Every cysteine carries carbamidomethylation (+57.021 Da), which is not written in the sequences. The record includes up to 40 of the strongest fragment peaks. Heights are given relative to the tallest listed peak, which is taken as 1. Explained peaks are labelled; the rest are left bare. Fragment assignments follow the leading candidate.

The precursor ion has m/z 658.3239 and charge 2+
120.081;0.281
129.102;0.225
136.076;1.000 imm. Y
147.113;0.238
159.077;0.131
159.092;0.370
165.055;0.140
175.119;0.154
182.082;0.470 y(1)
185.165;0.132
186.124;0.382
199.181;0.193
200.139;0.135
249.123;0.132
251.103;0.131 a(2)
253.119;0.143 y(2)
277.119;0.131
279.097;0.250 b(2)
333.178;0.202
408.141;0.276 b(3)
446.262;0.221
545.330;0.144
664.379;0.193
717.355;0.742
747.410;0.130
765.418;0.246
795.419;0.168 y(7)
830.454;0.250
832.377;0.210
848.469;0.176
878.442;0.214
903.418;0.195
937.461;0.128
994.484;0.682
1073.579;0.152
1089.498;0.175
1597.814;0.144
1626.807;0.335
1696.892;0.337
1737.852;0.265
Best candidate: YDEIVKEVSAY
Confidence in the match: 0.99
Runners-up: none
Modified residues: none
Molecular formula: C60H90N12O21
Precursor mass error: -0.8 ppm

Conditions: Species of origin: Trypanosoma brucei. Digestion protease: trypsin. The mass spectrometer used for acquisition was Q Exactive. Peaks come from MaxQuant's processed lists, in which most multiply charged fragments are given as 1+.